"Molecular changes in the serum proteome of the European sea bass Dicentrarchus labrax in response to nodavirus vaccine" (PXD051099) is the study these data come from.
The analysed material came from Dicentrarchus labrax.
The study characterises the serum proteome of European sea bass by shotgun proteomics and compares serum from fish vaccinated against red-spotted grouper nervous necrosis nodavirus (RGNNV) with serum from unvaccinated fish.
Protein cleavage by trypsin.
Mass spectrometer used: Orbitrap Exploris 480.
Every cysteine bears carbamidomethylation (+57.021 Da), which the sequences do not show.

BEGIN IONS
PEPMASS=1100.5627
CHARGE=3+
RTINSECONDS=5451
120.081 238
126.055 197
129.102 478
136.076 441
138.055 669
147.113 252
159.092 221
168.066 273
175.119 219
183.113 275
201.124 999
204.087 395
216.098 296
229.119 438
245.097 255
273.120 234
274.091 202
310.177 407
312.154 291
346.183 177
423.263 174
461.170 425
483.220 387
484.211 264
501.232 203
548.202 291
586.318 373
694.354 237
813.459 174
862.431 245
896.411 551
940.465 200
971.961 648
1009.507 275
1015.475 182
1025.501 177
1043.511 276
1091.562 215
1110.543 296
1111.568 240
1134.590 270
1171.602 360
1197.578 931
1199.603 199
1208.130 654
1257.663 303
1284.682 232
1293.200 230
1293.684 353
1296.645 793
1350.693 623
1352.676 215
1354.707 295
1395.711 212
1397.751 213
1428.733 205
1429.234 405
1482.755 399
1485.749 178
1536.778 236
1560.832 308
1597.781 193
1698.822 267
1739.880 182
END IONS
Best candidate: EVTNGVDAVFSYTDKIYLIKDDQVYIYK
Probability: 99%
Also possible: -
Modifications: none
Elemental formula: C153H231N33O48
Precursor error: +0.4 ppm
Share of listed intensity explained: 51%
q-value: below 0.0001
Order taken from the database: E1-V2, S11-I16, Q23-V24
Fragment assignments: 201.12 = a2, 1208.13 = y19++, 1350.69 = y22++, 129.10 = y1-H2O, 136.08 = Imm-Y, 229.12 = b2, 310.18 = y2, 1429.23 = y24++ isotope, 483.22 = b5-H2O, 586.32 = y4, 1171.60 = y9, 1560.83 = y12, 1257.66 = y20++, 216.10 = int. TN, 312.15 = b3-H2O, 1043.51 = y8, 1134.59 = y18++, 484.21 = b5-NH3, 147.11 = y1, 120.08 = Imm-F, 273.12 = int. TNG, 1284.68 = y10, 1293.20 = y21++, 1397.75 = y11, 1428.73 = y24++, 501.23 = b5, 1199.60 = y19-NH3++, 1739.88 = b16, 1015.48 = b10-NH3, 1485.75 = y25++, 1025.50 = y8-H2O, 813.46 = y6, 423.26 = y3